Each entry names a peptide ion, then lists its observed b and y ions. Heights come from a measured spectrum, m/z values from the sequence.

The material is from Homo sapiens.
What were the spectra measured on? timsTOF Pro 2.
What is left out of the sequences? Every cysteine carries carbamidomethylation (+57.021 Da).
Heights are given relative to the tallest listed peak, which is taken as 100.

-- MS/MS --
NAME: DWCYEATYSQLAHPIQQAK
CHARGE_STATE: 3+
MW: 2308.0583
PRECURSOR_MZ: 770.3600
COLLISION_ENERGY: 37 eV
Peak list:
1) 302.114;25 "b(2)"
2) 346.208;28 "y(3)"
3) 446.754;34 "y(8)++"
4) 462.144;43 "b(3)"
5) 474.267;38 "y(4)"
6) 567.325;38 "y(10)++"
7) 610.841;53 "y(11)++"
8) 684.404;100 "y(6)"
9) 692.373;44 "y(12)++"
10) 742.896;56 "y(13)++"
11) 754.250;28 "b(5)"
12) 778.415;42 "y(14)++"
13) 821.463;23 "y(7)"
14) 825.287;6 "b(6)"
15) 842.936;95 "y(15)++"
16) 892.500;38 "y(8)"
17) 924.468;54 "y(16)++"
18) 1004.483;36 "y(17)++"
19) 1005.584;25 "y(9)"
20) 1133.643;38 "y(10)"
21) 1220.675;11 "y(11)"
22) 1383.738;21 "y(12)"
23) 1484.786;14 "y(13)"
24) 1684.865;17 "y(15)"

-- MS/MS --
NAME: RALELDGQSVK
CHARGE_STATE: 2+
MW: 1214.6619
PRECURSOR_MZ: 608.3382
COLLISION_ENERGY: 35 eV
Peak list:
1) 333.213;47 "y(3)"
2) 470.272;48 "b(4)"
3) 518.293;86 "y(5)"
4) 583.356;41 "b(5)"
5) 698.383;71 "b(6)"
6) 746.404;17 "y(7)"
7) 755.405;6 "b(7)"
8) 875.447;38 "y(8)"
9) 883.463;100 "b(8)"
10) 970.495;43 "b(9)"
11) 988.531;23 "y(9)"
12) 1059.568;39 "y(10)"
13) 1069.564;34 "b(10)"

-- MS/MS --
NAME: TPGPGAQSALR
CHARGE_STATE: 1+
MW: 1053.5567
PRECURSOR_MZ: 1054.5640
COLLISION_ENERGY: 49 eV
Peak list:
1) 446.272;54 "y(4)"
2) 481.241;53 "b(6)"
3) 609.299;41 "b(7)"
4) 702.389;35 "y(7)"
5) 856.464;100 "y(9)"
6) 880.452;57 "b(10)"
7) 953.516;92 "y(10)"

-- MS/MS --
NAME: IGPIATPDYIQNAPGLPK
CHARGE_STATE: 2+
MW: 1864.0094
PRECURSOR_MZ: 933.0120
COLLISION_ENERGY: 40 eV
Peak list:
1) 244.166;56 "y(2)"
2) 268.166;100 "b(3)"
3) 381.250;49 "b(4)"
4) 452.287;8 "b(5)"
5) 511.324;63 "y(5)"
6) 553.334;71 "b(6)"
7) 582.361;45 "y(6)"
8) 696.404;48 "y(7)"
9) 765.414;63 "b(8)"
10) 824.462;22 "y(8)"
11) 928.477;66 "b(9)"
12) 937.547;64 "y(9)"
13) 1215.637;37 "y(11)"
14) 1312.690;46 "y(12)"
15) 1354.700;37 "b(13)"
16) 1413.737;58 "y(13)"
17) 1597.858;14 "y(15)"

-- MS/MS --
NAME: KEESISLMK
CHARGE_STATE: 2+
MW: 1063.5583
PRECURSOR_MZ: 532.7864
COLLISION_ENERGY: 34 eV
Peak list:
1) 278.153;93 "y(2)"
2) 387.187;38 "b(3)"
3) 474.219;89 "b(4)"
4) 478.269;85 "y(4)"
5) 587.304;46 "b(5)"
6) 674.336;93 "b(6)"
7) 678.385;42 "y(6)"
8) 787.420;77 "b(7)"
9) 807.428;100 "y(7)"
10) 918.460;56 "b(8)"
11) 936.471;42 "y(8)"

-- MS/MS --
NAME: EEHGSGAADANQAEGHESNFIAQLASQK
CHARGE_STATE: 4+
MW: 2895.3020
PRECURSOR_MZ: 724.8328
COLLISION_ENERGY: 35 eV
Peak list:
1) 396.151;70 "b(3)"
2) 427.667;48 "b(9)++"
3) 433.241;61 "y(4)"
4) 463.186;62 "b(10)++"
5) 520.207;59 "b(11)++"
6) 540.205;43 "b(5)"
7) 546.325;31 "y(5)"
8) 584.237;52 "b(12)++"
9) 668.263;13 "b(7)"
10) 674.383;26 "y(6)"
11) 712.787;47 "b(15)++"
12) 736.878;44 "y(13)++"
13) 739.301;17 "b(8)"
14) 745.420;100 "y(7)"
15) 854.328;18 "b(9)"
16) 858.504;32 "y(8)"
17) 889.354;36 "b(18)++"
18) 925.365;15 "b(10)"
19) 946.375;42 "b(19)++"
20) 1019.910;46 "b(20)++"
21) 1021.998;41 "y(19)++"
22) 1206.648;6 "y(11)"
23) 1424.567;15 "b(15)"

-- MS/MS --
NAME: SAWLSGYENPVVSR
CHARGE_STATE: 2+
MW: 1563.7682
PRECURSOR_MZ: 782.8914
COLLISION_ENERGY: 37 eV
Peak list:
1) 262.151;38 "y(2)"
2) 345.156;100 "b(3)"
3) 361.219;38 "y(3)"
4) 458.240;42 "b(4)"
5) 460.288;24 "y(4)"
6) 545.272;18 "b(5)"
7) 557.341;43 "y(5)"
8) 602.293;14 "b(6)"
9) 671.383;18 "y(6)"
10) 765.357;33 "b(7)"
11) 800.426;27 "y(7)"
12) 894.399;18 "b(8)"
13) 963.489;19 "y(8)"
14) 1020.511;38 "y(9)"
15) 1107.543;62 "y(10)"
16) 1220.627;27 "y(11)"